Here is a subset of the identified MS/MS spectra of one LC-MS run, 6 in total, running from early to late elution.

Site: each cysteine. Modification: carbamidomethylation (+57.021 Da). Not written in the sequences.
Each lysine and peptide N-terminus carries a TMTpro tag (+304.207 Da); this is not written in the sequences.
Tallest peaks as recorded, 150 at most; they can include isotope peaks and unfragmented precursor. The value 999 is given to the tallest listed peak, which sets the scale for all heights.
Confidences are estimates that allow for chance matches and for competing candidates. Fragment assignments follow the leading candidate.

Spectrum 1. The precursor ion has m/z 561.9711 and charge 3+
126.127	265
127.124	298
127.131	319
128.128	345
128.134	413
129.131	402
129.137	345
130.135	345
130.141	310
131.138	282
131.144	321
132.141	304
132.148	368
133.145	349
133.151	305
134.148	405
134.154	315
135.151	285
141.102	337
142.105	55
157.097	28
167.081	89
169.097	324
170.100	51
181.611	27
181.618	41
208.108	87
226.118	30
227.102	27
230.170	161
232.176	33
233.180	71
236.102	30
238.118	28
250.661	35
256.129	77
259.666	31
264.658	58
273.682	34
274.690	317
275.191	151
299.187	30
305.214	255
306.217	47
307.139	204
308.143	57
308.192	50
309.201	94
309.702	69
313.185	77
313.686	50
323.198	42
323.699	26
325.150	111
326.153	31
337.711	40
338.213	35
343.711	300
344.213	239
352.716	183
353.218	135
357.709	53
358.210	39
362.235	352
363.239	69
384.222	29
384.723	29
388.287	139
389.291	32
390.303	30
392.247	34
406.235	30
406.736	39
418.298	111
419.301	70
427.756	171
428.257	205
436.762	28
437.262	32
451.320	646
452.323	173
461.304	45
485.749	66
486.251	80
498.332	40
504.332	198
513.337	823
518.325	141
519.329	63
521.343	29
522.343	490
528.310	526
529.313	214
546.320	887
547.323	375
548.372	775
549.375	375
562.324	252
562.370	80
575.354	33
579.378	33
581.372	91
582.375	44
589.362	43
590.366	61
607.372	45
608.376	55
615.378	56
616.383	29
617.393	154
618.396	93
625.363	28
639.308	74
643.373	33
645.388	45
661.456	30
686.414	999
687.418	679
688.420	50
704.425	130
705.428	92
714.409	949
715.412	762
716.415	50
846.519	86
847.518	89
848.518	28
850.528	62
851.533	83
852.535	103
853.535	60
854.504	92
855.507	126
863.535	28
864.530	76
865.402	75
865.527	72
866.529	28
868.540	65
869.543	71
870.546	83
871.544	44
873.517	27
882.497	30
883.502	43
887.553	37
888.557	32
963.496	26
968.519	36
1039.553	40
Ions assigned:
  451.320 y(1) +K
  548.372 y(2) +P
  274.690 y(2)(2+)
  485.749 y(6)(2+)
  362.235 b(1) +G
  546.320 b(3) +PS
  643.373 b(4) +P
  714.409 b(5) +A
  882.497 b(7) +PA
  617.393 y(3)-98
  309.201 y(3)-98(2+)
  704.425 y(4)-98
  352.716 y(4)-98(2+)
  436.762 y(6)-98(2+)
  528.310 b(3)-18
  625.363 b(4)-18
  518.325 a(3)
  615.378 a(4)
  686.414 a(5)
  854.504 a(7)
  238.118 int SPA-18
  256.129 int SPA
  305.214 cleaved tag
  126.127 reporter ion
  127.124 reporter ion
  127.131 reporter ion
  128.128 reporter ion
  128.134 reporter ion
  129.131 reporter ion
  129.137 reporter ion
  130.135 reporter ion
  130.141 reporter ion
  131.138 reporter ion
  131.144 reporter ion
  132.141 reporter ion
  132.148 reporter ion
  133.145 reporter ion
  133.151 reporter ion
  134.148 reporter ion
  134.154 reporter ion
  135.151 reporter ion
  275.191 y(2)(2+)+i
  306.217 cleaved tag+i
  309.702 y(3)-98(2+)+i
  353.218 y(4)-98(2+)+i
  363.239 b(1)+i
  452.323 y(1)+i
  486.251 y(6)(2+)+i
  519.329 a(3)+i
  529.313 b(3)-18+i
  547.323 b(3)+i
  549.375 y(2)+i
  616.383 a(4)+i
  618.396 y(3)-98+i
  687.418 a(5)+i
  688.420 a(5)+2i
  705.428 y(4)-98+i
  715.412 b(5)+i
  716.415 b(5)+2i
Peptide call: GPSPAPASS[Phospho]PK [confident, 98%]

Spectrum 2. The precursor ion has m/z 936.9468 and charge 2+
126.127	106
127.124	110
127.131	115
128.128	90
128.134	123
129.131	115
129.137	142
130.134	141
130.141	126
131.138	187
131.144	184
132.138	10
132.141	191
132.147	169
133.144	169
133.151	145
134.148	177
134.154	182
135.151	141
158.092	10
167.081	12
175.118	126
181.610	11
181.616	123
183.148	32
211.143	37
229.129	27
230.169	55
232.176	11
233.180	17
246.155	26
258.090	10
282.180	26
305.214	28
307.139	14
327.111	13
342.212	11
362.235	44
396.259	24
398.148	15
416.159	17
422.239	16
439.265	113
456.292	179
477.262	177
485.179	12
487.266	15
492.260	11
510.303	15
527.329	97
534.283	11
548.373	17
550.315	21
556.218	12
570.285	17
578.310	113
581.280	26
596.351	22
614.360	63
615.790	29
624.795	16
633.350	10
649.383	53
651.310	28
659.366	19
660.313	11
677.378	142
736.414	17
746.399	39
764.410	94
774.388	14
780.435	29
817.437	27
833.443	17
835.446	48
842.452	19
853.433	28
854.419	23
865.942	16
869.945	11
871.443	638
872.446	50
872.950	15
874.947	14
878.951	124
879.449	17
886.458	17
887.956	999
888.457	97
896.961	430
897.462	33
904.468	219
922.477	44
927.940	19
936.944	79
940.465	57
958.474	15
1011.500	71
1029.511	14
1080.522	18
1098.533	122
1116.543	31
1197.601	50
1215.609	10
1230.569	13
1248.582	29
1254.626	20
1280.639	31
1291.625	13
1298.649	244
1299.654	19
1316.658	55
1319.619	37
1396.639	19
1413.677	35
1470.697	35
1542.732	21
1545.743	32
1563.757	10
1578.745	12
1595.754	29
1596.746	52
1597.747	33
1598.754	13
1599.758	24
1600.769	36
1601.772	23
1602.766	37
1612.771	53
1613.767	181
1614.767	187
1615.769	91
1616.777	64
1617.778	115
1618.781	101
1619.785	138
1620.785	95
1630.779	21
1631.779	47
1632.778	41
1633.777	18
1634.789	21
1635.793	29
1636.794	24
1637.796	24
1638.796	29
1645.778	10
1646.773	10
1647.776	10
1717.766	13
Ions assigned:
  175.118 y(1) +R
  246.155 y(2) +A
  456.292 y(4) +PL
  527.329 y(5) +A
  614.360 y(6) +S
  774.388 y(7) +C
  871.443 y(8) +P
  362.235 b(1) +G
  477.262 b(2) +D
  578.310 b(3) +T
  677.378 b(4) +V
  764.410 b(5) +S
  835.446 b(6) +A
  158.092 y(1)-17
  229.129 y(2)-17
  342.212 y(3)-17
  439.265 y(4)-17
  510.303 y(5)-17
  596.351 y(6)-18
  853.433 y(8)-18
  854.419 y(8)-17
  940.465 y(9)-98
  1011.500 y(10)-98
  1098.533 y(11)-98
  1197.601 y(12)-98
  1298.649 y(13)-98
  1413.677 y(14)-98
  659.366 b(4)-18
  746.399 b(5)-18
  817.437 b(6)-18
  904.468 b(7)-98
  1248.582 b(10)-98
  1319.619 b(11)-98
  550.315 a(3)
  649.383 a(4)
  736.414 a(5)
  887.956 precursor-98(2+)
  927.940 precursor-18(2+)
  936.944 precursor(2+)
  183.148 int PL-28
  211.143 int PL
  258.090 int PC
  282.180 int APL
  416.159 int PCSA
  305.214 cleaved tag
  126.127 reporter ion
  127.124 reporter ion
  127.131 reporter ion
  128.128 reporter ion
  128.134 reporter ion
  129.131 reporter ion
  129.137 reporter ion
  130.134 reporter ion
  130.141 reporter ion
  131.138 reporter ion
  131.144 reporter ion
  132.138 reporter ion
  132.141 reporter ion
  132.147 reporter ion
  133.144 reporter ion
  133.151 reporter ion
  134.148 reporter ion
  134.154 reporter ion
  135.151 reporter ion
  872.446 y(8)+i
  888.457 precursor-98(2+)+i
  1299.654 y(13)-98+i
Peptide call: GDTVSAS[Phospho]PCSAPLAR [confident, 99%]

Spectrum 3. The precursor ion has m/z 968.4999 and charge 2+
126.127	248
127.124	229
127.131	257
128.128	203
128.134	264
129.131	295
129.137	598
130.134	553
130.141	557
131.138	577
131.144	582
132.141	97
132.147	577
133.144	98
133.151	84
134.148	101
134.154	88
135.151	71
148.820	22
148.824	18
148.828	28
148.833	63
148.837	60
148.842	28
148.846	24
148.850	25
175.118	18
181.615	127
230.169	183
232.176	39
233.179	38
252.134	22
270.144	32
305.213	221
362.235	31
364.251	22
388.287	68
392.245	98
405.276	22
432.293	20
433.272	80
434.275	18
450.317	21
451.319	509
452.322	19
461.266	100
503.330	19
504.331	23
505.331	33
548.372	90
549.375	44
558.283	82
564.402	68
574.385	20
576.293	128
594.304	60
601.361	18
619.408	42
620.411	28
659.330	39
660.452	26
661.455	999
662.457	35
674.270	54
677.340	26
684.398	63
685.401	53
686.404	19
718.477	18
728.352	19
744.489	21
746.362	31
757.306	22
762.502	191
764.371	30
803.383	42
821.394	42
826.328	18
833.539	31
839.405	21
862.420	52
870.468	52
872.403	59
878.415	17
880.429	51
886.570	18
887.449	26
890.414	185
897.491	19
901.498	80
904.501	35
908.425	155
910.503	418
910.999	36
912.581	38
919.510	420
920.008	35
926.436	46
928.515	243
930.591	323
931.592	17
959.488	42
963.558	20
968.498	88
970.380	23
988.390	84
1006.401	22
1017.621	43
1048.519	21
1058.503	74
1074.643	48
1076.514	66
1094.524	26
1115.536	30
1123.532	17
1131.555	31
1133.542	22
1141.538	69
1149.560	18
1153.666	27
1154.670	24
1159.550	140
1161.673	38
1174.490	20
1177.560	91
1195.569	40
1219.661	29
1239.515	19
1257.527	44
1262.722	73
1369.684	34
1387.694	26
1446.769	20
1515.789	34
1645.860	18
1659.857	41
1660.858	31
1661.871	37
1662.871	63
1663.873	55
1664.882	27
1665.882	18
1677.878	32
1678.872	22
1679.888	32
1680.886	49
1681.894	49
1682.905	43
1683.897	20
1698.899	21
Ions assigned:
  451.319 y(1) +K
  564.402 y(2) +L
  661.455 y(3) +P
  762.502 y(4) +T
  833.539 y(5) +A
  930.591 y(6) +P
  1017.621 y(7) +S
  1074.643 y(8) +G
  1161.673 y(9) +S
  1262.722 y(10) +T
  392.245 b(1) +S
  674.270 b(3) +S[Phospho]D
  1006.401 b(7)
  1174.490 b(9) +PA
  744.489 y(4)-18
  912.581 y(6)-18
  1446.769 y(12)-98
  461.266 b(2)-98
  576.293 b(3)-98
  677.340 b(4)-98
  757.306 b(4)-18
  764.371 b(5)-98
  821.394 b(6)-98
  908.425 b(7)-98
  988.390 b(7)-18
  1076.514 b(9)-98
  1177.560 b(10)-98
  1257.527 b(10)-18
  1387.694 b(12)-98
  364.251 a(1)
  919.510 precursor-98(2+)
  959.488 precursor-18(2+)
  968.498 precursor(2+)
  252.134 int PAT-18
  270.144 int PAT
  305.213 cleaved tag
  126.127 reporter ion
  127.124 reporter ion
  127.131 reporter ion
  128.128 reporter ion
  128.134 reporter ion
  129.131 reporter ion
  129.137 reporter ion
  130.134 reporter ion
  130.141 reporter ion
  131.138 reporter ion
  131.144 reporter ion
  132.141 reporter ion
  132.147 reporter ion
  133.144 reporter ion
  133.151 reporter ion
  134.148 reporter ion
  134.154 reporter ion
  135.151 reporter ion
  452.322 y(1)+i
  662.457 y(3)+i
  920.008 precursor-98(2+)+i
  931.592 y(6)+i
Peptide call: SS[Phospho]DTSGSPATPLK [confident, 98%]

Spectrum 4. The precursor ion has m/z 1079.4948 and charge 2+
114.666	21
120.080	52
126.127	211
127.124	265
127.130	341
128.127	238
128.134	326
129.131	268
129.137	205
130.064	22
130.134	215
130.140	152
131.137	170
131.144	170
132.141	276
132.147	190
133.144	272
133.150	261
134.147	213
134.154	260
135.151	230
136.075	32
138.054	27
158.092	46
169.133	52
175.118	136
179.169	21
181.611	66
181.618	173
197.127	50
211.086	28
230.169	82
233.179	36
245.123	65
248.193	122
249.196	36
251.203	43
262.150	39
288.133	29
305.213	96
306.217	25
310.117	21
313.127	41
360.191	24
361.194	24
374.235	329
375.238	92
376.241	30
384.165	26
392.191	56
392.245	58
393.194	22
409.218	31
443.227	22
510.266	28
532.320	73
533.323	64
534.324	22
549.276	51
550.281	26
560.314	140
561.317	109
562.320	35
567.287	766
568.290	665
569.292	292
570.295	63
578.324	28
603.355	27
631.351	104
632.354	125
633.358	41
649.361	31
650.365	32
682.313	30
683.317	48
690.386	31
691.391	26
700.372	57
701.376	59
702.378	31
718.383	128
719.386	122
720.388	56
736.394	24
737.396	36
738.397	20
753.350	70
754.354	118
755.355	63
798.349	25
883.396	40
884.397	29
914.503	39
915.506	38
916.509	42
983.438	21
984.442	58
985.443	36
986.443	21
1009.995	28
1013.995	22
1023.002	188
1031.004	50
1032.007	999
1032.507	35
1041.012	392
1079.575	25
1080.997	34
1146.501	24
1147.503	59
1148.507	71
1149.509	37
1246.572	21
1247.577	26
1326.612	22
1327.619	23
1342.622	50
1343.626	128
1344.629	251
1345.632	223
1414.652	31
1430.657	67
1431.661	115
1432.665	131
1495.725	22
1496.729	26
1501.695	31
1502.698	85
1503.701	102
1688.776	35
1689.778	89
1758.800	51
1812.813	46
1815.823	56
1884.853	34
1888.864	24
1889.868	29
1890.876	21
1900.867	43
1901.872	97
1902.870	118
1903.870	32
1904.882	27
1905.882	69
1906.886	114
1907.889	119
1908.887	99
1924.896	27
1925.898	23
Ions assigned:
  175.118 y(1) +R
  262.150 y(2) +S
  409.218 y(3) +F
  510.266 y(4) +T
  567.287 y(5) +G
  682.313 y(6) +D
  753.350 y(7) +A
  983.438 y(9) +TE
  1146.501 y(10) +Y
  1342.622 y(12) +PV
  392.245 b(1) +S
  578.324 b(2) +W
  649.361 b(3) +A
  158.092 y(1)-17
  245.123 y(2)-17
  392.191 y(3)-17
  549.276 y(5)-18
  560.314 b(2)-18
  631.351 b(3)-18
  718.383 b(4)-98
  798.349 b(4)-18
  914.503 b(6)-98
  360.191 int PVY
  120.080 imm. F
  136.075 imm. Y
  305.213 cleaved tag
  126.127 reporter ion
  127.124 reporter ion
  127.130 reporter ion
  128.127 reporter ion
  128.134 reporter ion
  129.131 reporter ion
  129.137 reporter ion
  130.134 reporter ion
  130.140 reporter ion
  131.137 reporter ion
  131.144 reporter ion
  132.141 reporter ion
  132.147 reporter ion
  133.144 reporter ion
  133.150 reporter ion
  134.147 reporter ion
  134.154 reporter ion
  135.151 reporter ion
  306.217 cleaved tag+i
  393.194 y(3)-17+i
  550.281 y(5)-18+i
  915.506 b(6)-98+i
  916.509 b(6)-98+2i
Peptide call: SWAS[Phospho]PVYTEADGTFSR [confident, 98%]

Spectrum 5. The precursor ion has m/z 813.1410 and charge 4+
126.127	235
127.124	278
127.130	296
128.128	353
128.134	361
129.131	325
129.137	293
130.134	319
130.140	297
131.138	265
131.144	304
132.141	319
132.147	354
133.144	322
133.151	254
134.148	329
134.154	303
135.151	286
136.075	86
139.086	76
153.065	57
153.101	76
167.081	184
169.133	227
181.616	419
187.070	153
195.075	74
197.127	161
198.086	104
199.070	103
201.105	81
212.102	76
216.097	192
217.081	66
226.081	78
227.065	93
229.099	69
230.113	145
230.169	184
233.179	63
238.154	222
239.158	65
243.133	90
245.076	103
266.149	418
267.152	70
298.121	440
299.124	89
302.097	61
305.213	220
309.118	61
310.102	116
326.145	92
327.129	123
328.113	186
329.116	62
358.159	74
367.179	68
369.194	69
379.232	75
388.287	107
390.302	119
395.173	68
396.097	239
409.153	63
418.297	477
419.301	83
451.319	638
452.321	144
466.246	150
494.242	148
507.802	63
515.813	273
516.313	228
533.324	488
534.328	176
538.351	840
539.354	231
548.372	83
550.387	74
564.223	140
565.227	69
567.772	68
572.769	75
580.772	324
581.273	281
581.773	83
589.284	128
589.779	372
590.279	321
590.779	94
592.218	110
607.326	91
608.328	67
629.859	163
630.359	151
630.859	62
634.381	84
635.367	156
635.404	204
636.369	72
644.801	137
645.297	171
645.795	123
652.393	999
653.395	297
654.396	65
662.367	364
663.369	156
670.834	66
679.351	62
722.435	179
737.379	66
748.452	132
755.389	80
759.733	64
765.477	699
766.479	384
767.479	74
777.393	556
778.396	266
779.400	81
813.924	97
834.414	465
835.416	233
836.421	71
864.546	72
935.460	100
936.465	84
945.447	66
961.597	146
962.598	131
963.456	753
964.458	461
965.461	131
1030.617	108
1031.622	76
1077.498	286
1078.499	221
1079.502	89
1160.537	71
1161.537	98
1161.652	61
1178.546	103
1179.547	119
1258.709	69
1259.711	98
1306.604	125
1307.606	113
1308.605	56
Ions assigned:
  451.319 y(1) +K
  538.351 y(2) +S
  652.393 y(3) +N
  765.477 y(4) +L
  864.546 y(5) +V
  961.597 y(6) +P
  418.297 b(1) +I
  533.324 b(2) +D
  662.367 b(3) +E
  777.393 b(4) +D
  834.414 b(5) +G
  963.456 b(6) +E
  1077.498 b(7) +N
  1178.546 b(8) +T
  1306.604 b(9) +Q
  634.381 y(3)-18
  635.367 y(3)-17
  748.452 y(4)-17
  1030.617 y(7)-98
  515.813 y(7)-98(2+)
  1161.652 y(8)-98
  1258.709 y(9)-98
  629.859 y(9)-98(2+)
  945.447 b(6)-18
  1160.537 b(8)-18
  390.302 a(1)
  935.460 a(6)
  169.133 int PV-28
  187.070 int GE
  197.127 int PV
  198.086 int NT-18
  199.070 int DT-18
  201.105 int PM-28
  212.102 int TQ-18
  216.097 int NT
  217.081 int DT
  227.065 int DE-18
  229.099 int PM
  230.113 int TQ
  243.133 int IE
  245.076 int DE
  302.097 int EDG
  358.159 int IED
  396.097 int PMS[Phospho]
  592.218 int PMS[Phospho]PV
  305.213 cleaved tag
  126.127 reporter ion
  127.124 reporter ion
  127.130 reporter ion
  128.128 reporter ion
  128.134 reporter ion
  129.131 reporter ion
  129.137 reporter ion
  130.134 reporter ion
  130.140 reporter ion
  131.138 reporter ion
  131.144 reporter ion
  132.141 reporter ion
  132.147 reporter ion
  133.144 reporter ion
  133.151 reporter ion
  134.148 reporter ion
  134.154 reporter ion
  135.151 reporter ion
  419.301 b(1)+i
  452.321 y(1)+i
  516.313 y(7)-98(2+)+i
  534.328 b(2)+i
  539.354 y(2)+i
  630.359 y(9)-98(2+)+i
  630.859 y(9)-98(2+)+2i
  636.369 y(3)-17+i
  653.395 y(3)+i
  654.396 y(3)+2i
  663.369 b(3)+i
  766.479 y(4)+i
  767.479 y(4)+2i
  778.396 b(4)+i
  779.400 b(4)+2i
  835.416 b(5)+i
  836.421 b(5)+2i
  936.465 a(6)+i
  962.598 y(6)+i
  964.458 b(6)+i
  965.461 b(6)+2i
  1031.622 y(7)-98+i
  1078.499 b(7)+i
  1079.502 b(7)+2i
  1161.537 b(8)-18+i
  1179.547 b(8)+i
  1259.711 y(9)-98+i
  1307.606 b(9)+i
  1308.605 b(9)+2i
Peptide call: IDEDGENTQIEDTEPMS[Phospho]PVLNSK [confident, 99%]

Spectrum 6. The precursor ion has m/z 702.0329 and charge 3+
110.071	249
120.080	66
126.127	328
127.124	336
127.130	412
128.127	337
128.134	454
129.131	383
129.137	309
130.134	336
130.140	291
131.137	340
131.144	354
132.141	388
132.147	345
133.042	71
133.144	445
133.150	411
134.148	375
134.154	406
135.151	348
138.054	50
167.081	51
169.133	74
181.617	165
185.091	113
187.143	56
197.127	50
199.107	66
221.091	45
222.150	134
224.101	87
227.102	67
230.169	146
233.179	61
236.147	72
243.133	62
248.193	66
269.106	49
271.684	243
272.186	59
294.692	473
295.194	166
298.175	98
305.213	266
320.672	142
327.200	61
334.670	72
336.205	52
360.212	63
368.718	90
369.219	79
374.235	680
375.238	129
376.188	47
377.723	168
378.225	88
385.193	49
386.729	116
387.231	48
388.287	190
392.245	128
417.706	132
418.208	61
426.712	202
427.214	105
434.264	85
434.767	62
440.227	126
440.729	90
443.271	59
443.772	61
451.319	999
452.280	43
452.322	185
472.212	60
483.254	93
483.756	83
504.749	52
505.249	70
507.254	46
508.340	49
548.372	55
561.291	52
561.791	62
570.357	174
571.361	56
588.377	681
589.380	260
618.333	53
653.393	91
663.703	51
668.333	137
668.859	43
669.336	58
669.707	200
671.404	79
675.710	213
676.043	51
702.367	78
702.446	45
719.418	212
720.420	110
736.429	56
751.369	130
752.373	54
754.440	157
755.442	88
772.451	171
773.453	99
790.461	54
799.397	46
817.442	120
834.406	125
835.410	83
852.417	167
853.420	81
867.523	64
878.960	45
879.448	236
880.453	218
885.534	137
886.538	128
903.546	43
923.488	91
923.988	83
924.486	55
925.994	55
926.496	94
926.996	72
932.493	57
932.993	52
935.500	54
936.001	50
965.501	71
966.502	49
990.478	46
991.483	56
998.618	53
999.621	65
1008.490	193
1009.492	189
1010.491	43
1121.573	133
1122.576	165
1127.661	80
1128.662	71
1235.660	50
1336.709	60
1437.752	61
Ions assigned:
  451.319 y(1) +K
  588.377 y(2) +H
  294.692 y(2)(2+)
  719.418 y(3) +M
  360.212 y(3)(2+)
  879.448 y(4) +C
  440.227 y(4)(2+)
  1008.490 y(5) +E
  504.749 y(5)(2+)
  1121.573 y(6) +L
  561.291 y(6)(2+)
  472.212 b(1) +S[Phospho]
  668.333 b(3) +PV
  990.478 y(5)-18
  570.357 b(3)-98
  671.404 b(4)-98
  751.369 b(4)-18
  772.451 b(5)-98
  852.417 b(5)-18
  885.534 b(6)-98
  965.501 b(6)-18
  998.618 b(7)-98
  1127.661 b(8)-98
  169.133 int PV-28
  197.127 int PV
  243.133 int LE
  269.106 int MH
  298.175 int PVT
  110.071 imm. H
  133.042 imm. C(cam)
  305.213 cleaved tag
  126.127 reporter ion
  127.124 reporter ion
  127.130 reporter ion
  128.127 reporter ion
  128.134 reporter ion
  129.131 reporter ion
  129.137 reporter ion
  130.134 reporter ion
  130.140 reporter ion
  131.137 reporter ion
  131.144 reporter ion
  132.141 reporter ion
  132.147 reporter ion
  133.144 reporter ion
  133.150 reporter ion
  134.148 reporter ion
  134.154 reporter ion
  135.151 reporter ion
  295.194 y(2)(2+)+i
  440.729 y(4)(2+)+i
  452.322 y(1)+i
  561.791 y(6)(2+)+i
  571.361 b(3)-98+i
  589.380 y(2)+i
  669.336 b(3)+i
  720.420 y(3)+i
  752.373 b(4)-18+i
  773.453 b(5)-98+i
  853.420 b(5)-18+i
  880.453 y(4)+i
  886.538 b(6)-98+i
  966.502 b(6)-18+i
  991.483 y(5)-18+i
  999.621 b(7)-98+i
  1009.492 y(5)+i
  1010.491 y(5)+2i
  1122.576 y(6)+i
  1128.662 b(8)-98+i
Peptide call: S[Phospho]PVTTLLECMHK [confident, 99%]

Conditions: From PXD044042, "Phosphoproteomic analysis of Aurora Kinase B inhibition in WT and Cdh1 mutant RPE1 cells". The material is from Homo sapiens. Recorded for this sample: strain: RPE1; material: cells; tmt mix: wild type and Cdh1 mutant, barasertib and untreated. Proteolytic enzyme: trypsin. MS2 spectra: HCD, acquired on Orbitrap Eclipse.